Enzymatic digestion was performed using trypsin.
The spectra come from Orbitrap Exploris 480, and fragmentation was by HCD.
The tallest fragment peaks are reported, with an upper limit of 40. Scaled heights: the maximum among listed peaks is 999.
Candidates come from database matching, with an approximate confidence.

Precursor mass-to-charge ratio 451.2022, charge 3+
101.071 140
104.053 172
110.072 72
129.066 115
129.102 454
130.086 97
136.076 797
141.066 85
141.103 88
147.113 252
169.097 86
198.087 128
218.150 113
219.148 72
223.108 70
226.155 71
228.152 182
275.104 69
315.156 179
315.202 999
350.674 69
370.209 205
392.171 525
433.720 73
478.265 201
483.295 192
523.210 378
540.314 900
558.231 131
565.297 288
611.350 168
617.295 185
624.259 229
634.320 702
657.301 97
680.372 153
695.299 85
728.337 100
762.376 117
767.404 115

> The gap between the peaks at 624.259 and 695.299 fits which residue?
The residue mass of alanine (A) is 71.037, which matches the gap of 71.040.

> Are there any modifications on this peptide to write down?
Yes. Mods: carbamidomethylation on C10.

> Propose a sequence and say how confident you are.
1. YQHEVATMGC[Carbamidomethyl]R - 0.99

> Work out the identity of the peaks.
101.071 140 imm(Q)
104.053 172 imm(M)
110.072 72 imm(H)
129.066 115 ?
129.102 454 ?
130.086 97 ?
136.076 797 imm(Y)
141.066 85 ?
141.103 88 ?
147.113 252 ?
169.097 86 ?
198.087 128 ?
218.150 113 ?
219.148 72 ?
223.108 70 ?
226.155 71 ?
228.152 182 ?
275.104 69 b2-NH3
315.156 179 ?
315.202 999 ?
350.674 69 ?
370.209 205 ?
392.171 525 y3
433.720 73 ?
478.265 201 ?
483.295 192 ?
523.210 378 y4
540.314 900 ?
558.231 131 b4
565.297 288 ?
611.350 168 ?
617.295 185 ?
624.259 229 y5
634.320 702 ?
657.301 97 b5
680.372 153 ?
695.299 85 y6
728.337 100 b6
762.376 117 ?
767.404 115 ?

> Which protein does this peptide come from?
Anaerobic ribonucleoside-triphosphate reductase (nrdD, A0A6N2UQF2, Bacteroides intestinalis), residues 407 to 417 (not unique: other genes encoding it, 7).

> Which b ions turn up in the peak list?
b4, b5 and b6.